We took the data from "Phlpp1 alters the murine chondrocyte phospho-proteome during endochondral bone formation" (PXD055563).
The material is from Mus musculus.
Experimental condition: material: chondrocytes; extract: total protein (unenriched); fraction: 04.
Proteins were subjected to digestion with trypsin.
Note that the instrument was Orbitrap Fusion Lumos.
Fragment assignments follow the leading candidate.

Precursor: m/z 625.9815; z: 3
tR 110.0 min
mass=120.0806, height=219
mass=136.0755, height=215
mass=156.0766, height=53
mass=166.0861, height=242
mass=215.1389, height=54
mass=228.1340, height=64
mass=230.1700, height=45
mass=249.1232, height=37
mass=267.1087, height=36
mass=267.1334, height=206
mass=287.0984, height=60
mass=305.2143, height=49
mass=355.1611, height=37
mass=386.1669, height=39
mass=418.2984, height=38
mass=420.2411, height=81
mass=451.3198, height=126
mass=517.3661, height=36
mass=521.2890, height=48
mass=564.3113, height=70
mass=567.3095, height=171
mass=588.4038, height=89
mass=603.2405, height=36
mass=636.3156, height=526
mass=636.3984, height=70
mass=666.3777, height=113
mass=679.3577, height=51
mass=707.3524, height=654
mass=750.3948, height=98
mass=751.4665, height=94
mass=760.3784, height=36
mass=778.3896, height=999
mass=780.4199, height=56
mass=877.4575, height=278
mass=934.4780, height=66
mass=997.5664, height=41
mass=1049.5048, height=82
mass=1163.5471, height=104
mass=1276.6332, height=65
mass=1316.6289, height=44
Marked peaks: 166.0861 y1 +F | 267.1334 y2 +T | 420.2411 b1 +(+304.21)-D | 521.2890 b2 +T | 636.3156 b3 +D | 707.3524 b4 +A | 778.3896 b5 +A | 877.4575 b6 +V | 934.4780 b7 +G | 1049.5048 b8 +D | 1163.5471 b9 +N | 1276.6332 b10 +I | 249.1232 y2-H2O | 760.3784 b5-H2O | 1316.6289 b11-NH3 | 679.3577 a4 | 750.3948 a5 | 215.1389 int(IT) | 228.1340 int(NI) | 287.0984 int(GDN) | 386.1669 int(VGDN) | 120.0806 immonium F | 136.0755 immonium Y | 305.2143 tag ion
Call: (+304.21)-DTDAAVGDNIGYITF (prob. 0.99)
Modified residues: a TMTpro tag on the N-terminus | Formula: C77[13C]7H127N17[15N]2O29 | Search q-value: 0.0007 | Protein's organism: Mus musculus | Precursor neutral mass: 1874.923 Da | Cleavage: one end was not made by the enzyme